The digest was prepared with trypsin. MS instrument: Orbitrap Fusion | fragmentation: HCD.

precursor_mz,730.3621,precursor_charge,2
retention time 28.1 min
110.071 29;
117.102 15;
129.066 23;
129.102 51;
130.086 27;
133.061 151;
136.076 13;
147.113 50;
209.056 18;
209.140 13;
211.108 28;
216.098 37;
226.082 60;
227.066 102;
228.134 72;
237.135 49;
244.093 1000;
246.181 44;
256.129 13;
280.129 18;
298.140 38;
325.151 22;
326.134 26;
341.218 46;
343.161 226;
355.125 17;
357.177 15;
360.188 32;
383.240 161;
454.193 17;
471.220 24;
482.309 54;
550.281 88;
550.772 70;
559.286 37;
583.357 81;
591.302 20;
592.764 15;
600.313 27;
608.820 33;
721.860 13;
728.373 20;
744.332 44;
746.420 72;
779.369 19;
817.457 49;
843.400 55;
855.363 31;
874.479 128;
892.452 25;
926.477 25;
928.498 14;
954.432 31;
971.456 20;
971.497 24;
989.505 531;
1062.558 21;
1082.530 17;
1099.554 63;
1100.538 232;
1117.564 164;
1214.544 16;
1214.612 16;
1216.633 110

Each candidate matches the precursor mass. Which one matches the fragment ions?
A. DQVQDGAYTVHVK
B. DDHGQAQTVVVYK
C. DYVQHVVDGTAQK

A, sequence DQVQDGAYTVHVK. Match counts for b and y ions: 17 for A, 1 for B and 2 for C.

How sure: 0.99
Ion assignments: 244.09 b2+, 989.51 y9+, 1100.54 y10-NH3+, 343.16 b3+, 1117.56 y10+, 383.24 y3+, 874.48 y8+, 1216.63 y11+, 227.07 b2-NH3+, 550.28 y10-H2O++, 583.36 y5+, 228.13 internal QV, 746.42 y6+, 550.77 y10-NH3++, 1099.55 y10-H2O+, 226.08 b2-H2O+, 482.31 y4+, 129.10 y1-H2O+, 147.11 y1+, 817.46 y7+, 237.14 internal VH, 246.18 y2+, 216.10 a2+, 559.29 y10++, 608.82 y11++, 110.07 immonium H, 130.09 y1-NH3+, 326.13 b3-NH3+, 471.22 b4+, 971.50 y9-H2O+, 129.07 internal GA, 325.15 b3-H2O+, 454.19 b4-NH3+, 1214.54 b11+, 136.08 immonium Y, 209.14 internal VH-CO